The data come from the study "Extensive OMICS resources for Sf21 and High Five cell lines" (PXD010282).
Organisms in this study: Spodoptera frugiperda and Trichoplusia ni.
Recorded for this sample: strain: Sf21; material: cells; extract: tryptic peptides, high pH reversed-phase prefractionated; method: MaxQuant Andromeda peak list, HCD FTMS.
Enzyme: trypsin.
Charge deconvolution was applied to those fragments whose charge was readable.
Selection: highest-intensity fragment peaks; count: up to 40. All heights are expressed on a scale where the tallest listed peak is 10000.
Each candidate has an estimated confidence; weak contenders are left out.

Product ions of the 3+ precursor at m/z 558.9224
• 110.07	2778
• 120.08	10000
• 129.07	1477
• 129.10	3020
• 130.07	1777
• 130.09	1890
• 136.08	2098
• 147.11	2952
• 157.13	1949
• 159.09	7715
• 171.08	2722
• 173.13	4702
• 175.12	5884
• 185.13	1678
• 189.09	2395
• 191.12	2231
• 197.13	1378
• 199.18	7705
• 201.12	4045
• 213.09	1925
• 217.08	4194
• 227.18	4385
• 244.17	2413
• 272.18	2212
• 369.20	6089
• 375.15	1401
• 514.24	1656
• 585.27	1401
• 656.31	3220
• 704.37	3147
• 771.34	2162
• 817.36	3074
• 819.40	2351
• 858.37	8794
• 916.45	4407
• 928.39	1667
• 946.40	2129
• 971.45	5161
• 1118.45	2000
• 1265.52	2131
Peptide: TDLGMWLSDAAHSDR
Confidence in the match: 99%
Formula: C70H107N21O25S | Mass error: -0.8 ppm | Bond coverage: 8 of 14 | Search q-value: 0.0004 | Organism: Spodoptera frugiperda | Neutral mass: 1673.745 Da
Explained peaks:
ion	m/z
y8	858.37
Imm-W	159.09
y1	175.12
y9	971.45
b2	217.08
y6	656.31
Imm-H	110.07
a2	189.09
y7	771.34
y4	514.24
internal GMW	375.15
y5	585.27